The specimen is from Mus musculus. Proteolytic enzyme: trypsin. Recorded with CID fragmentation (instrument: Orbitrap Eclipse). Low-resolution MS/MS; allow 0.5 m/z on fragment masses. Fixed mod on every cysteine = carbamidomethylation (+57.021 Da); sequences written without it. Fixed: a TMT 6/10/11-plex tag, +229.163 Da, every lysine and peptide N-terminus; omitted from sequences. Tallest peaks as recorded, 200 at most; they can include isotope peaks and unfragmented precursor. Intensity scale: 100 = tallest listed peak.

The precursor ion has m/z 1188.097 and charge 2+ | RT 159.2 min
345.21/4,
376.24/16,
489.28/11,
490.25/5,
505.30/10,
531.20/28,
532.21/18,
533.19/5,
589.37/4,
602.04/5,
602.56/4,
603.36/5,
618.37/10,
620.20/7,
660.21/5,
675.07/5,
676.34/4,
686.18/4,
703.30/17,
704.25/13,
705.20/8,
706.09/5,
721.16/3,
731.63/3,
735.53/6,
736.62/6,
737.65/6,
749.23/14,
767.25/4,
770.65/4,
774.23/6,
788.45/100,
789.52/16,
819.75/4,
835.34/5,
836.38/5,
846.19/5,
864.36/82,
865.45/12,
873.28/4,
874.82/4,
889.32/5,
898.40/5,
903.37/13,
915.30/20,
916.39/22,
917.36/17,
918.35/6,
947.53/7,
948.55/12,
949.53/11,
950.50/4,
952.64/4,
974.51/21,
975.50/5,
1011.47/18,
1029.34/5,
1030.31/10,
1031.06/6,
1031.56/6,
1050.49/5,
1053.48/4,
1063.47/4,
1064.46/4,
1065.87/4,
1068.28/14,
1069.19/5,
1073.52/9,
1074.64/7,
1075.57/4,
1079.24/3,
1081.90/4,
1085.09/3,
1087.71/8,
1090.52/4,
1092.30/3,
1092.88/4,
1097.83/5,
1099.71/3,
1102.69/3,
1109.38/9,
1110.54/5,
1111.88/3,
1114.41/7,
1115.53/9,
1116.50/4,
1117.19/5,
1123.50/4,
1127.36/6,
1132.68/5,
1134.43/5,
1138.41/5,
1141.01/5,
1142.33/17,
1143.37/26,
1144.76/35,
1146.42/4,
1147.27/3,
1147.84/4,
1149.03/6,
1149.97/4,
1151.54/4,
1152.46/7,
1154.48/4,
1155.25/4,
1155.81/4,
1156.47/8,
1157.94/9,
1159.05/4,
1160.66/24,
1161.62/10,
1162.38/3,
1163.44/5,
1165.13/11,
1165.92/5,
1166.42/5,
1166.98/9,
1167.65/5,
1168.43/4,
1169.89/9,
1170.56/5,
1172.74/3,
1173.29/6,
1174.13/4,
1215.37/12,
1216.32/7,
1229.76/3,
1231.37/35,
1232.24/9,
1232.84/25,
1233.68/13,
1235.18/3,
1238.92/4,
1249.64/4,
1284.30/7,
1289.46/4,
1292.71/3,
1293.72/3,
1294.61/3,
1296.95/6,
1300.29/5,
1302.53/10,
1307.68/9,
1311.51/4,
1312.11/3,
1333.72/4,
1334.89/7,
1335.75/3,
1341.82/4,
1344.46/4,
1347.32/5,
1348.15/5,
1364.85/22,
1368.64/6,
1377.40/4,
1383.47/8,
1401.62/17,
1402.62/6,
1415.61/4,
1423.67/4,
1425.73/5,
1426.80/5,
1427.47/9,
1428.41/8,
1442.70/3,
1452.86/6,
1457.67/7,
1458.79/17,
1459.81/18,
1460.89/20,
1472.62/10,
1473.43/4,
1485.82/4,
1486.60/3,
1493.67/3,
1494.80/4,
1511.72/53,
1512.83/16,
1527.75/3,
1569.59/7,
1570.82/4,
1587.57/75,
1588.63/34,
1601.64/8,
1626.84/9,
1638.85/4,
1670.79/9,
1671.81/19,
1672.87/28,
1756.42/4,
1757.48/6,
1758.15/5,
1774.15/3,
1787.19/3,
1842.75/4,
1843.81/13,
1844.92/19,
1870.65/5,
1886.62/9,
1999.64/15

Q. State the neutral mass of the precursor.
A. Subtract 1.00728 from the m/z and multiply the result by 2: 2374.179 Da.

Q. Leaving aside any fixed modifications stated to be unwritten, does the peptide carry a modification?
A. The answer is no.

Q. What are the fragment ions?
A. 376.24 y1+, 505.30 y2+, 618.37 y3+, 788.45 y5+, 903.37 y6+, 974.51 y7+, 1073.52 y8+, 1160.66 y9+, 1307.68 y10+, 1364.85 y11+, 1511.72 y12+, 1626.84 y13+, 345.21 b1+, 489.28 b3+, 620.20 b4+, 749.23 b5+, 864.36 b6+, 1011.47 b7+, 1215.37 b9+, 1302.53 b10+, 1401.62 b11+, 1472.62 b12+, 1587.57 b13+, 1494.80 y12-NH3+, 1050.49 b8-H2O+, 1569.59 b13-H2O+, 836.38 a6+, 789.52 y5+ isotope, 865.45 b6+ isotope, 975.50 y7+ isotope, 1074.64 y8+ isotope, 1161.62 y9+ isotope, 1216.32 b9+ isotope, 1402.62 b11+ isotope, 1473.43 b12+ isotope, 1512.83 y12+ isotope, 1588.63 b13+ isotope

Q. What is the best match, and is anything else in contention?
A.
1. DSGMEDFGFSVADGLLEK: 0.99

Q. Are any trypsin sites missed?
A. No missed sites.

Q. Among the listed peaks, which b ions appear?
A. b1, b3, b4, b5, b6, b7, b9, b10, b11, b12 and b13.

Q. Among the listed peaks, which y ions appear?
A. y1, y2, y3, y5, y6, y7, y8, y9, y10, y11, y12 and y13.

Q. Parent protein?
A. Glutamate receptor-interacting protein 1 (Grip1, Q925T6), residues 1009 to 1026.